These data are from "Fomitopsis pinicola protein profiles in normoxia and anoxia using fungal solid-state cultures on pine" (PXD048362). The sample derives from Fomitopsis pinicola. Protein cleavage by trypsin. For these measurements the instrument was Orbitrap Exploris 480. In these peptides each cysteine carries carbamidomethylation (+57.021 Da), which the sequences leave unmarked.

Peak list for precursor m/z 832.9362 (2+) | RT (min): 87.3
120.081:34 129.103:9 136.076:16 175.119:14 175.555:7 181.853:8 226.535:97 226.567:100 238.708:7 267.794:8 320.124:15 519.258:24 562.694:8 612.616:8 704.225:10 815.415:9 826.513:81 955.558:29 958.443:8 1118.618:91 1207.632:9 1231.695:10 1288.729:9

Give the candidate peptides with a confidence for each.
FGDGGIYEPLLNTIR (near certain, 99%)

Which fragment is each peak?
y9 (1118.618) | y7 (826.513) | F immonium (120.081) | y8 (955.558) | Y immonium (136.076) | b3 (320.124) | y1 (175.119) | y10 (1231.695) | y11 (1288.729)

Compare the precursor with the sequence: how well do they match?
Computed m/z 832.9358, giving +0.5 ppm error.

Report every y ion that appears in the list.
y1, y7, y8, y9, y10 and y11.